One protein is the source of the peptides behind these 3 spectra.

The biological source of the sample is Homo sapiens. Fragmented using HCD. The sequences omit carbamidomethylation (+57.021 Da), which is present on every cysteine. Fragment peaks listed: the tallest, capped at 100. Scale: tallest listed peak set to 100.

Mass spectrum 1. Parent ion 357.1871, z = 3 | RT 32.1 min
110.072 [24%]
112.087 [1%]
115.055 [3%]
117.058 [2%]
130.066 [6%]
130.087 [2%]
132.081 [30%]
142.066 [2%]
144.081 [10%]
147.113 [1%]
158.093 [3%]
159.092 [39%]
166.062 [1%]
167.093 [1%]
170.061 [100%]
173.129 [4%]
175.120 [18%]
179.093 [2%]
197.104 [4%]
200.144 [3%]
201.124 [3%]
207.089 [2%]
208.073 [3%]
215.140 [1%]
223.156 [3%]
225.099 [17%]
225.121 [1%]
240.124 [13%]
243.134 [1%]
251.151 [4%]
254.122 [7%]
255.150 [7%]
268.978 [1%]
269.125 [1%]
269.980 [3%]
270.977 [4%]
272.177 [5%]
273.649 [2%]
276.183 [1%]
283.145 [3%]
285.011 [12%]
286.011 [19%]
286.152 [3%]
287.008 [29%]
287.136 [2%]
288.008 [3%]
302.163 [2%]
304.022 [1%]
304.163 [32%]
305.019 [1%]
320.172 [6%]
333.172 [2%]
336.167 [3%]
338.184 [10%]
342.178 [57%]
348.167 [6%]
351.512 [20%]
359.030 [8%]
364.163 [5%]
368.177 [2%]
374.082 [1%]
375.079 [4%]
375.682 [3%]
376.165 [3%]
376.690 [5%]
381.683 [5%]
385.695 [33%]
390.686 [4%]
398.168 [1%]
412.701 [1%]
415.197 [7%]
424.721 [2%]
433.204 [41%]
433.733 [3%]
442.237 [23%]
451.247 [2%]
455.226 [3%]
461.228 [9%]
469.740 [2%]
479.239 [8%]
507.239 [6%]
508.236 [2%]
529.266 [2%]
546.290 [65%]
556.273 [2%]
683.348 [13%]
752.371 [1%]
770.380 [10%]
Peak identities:
546.290	y4
342.178	y5²⁺
433.204	y3
159.092	W immonium
385.695	y6²⁺
304.163	y2
110.072	H immonium
442.237	y7²⁺
351.512	parent-NH3³⁺
175.120	y1
225.099	SH internal
683.348	y5
770.380	y6
338.184	LSH internal
415.197	y3-H2O
320.172	LSH-H2O internal
272.177	a2
376.690	y6-H2O²⁺
251.151	HL internal
173.129	LS-CO internal
197.104	SH-CO internal
158.093	y1-NH3
286.152	y2-H2O
201.124	LS internal
223.156	HL-CO internal
273.649	y4²⁺
207.089	SH-H2O internal
333.172	y5-H2O²⁺
287.136	y2-NH3
529.266	y4-NH3
215.140	LE-CO internal
752.371	y6-H2O
112.087	R-NH3 immonium
243.134	LE internal
Suggested sequence: WLSHLEER
Probability correct: 99%

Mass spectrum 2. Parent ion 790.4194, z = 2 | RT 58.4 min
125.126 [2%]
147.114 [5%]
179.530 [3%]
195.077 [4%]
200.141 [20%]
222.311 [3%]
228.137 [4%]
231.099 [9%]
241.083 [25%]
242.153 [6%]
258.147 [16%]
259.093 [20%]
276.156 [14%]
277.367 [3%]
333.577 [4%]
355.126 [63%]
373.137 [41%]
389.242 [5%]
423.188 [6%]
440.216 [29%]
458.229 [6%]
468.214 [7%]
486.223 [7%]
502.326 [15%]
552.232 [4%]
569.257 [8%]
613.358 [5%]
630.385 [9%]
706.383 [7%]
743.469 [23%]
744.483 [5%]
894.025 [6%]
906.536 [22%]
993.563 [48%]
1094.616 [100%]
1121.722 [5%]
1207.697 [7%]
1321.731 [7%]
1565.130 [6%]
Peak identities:
1094.616	y9
355.126	b3-H2O
993.563	y8
373.137	b3
241.083	b2-H2O
743.469	y6
906.536	y7
259.093	b2
200.141	NI-CO internal
258.147	y2-H2O
502.326	y4
276.156	y2
231.099	a2
630.385	y5
569.257	b5-H2O
1207.697	y10
468.214	b4-H2O
1321.731	y11
486.223	b4
458.229	a4
242.153	LQ internal
389.242	y3
613.358	y5-NH3
147.114	y1
228.137	NI internal
Suggested sequence: EENITSYLQLIEK
Probability correct: 99%

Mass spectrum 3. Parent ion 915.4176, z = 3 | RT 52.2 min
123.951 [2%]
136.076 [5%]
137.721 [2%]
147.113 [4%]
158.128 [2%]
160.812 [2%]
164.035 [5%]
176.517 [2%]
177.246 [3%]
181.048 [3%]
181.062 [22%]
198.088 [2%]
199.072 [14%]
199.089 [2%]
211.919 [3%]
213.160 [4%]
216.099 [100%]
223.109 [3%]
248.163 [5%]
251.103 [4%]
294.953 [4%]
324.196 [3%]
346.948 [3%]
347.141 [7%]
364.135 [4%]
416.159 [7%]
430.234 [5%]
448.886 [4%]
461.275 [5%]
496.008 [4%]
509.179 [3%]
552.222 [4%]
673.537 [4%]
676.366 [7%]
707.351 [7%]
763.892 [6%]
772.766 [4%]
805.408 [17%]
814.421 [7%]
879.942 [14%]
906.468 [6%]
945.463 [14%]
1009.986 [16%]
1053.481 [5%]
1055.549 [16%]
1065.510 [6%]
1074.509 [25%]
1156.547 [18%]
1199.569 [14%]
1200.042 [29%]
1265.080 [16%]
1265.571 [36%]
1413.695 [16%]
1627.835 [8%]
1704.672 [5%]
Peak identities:
216.099	b2
1265.571	y21²⁺ M+1
1074.509	y18²⁺
805.408	y7
1413.695	y12
1009.986	y17²⁺
1265.080	y21²⁺
1055.549	y9
1199.569	y20²⁺
879.942	y15²⁺
945.463	y16²⁺
199.072	b2-NH3
1627.835	y14
814.421	y14²⁺
707.351	y12²⁺
347.141	b3
416.159	b4-H2O
676.366	y6
1065.510	y18-H2O²⁺
763.892	y13²⁺
136.076	Y immonium
248.163	y2
461.275	y4
364.135	MMT internal
251.103	SY internal
147.113	y1
223.109	SY-CO internal
198.088	b2-H2O
Suggested sequence: SQMSYEEMMTLTEQHLESQNVTK
Probability correct: 99%

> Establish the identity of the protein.
Protein Smaug homolog 2 (SAMD4B, Q5PRF9).

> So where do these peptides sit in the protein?
WLSHLEER (146-153), SQMSYEEMMTLTEQHLESQNVTK (321-343), EENITSYLQLIEK (493-505).

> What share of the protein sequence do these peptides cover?
6% (44 of 694 residues).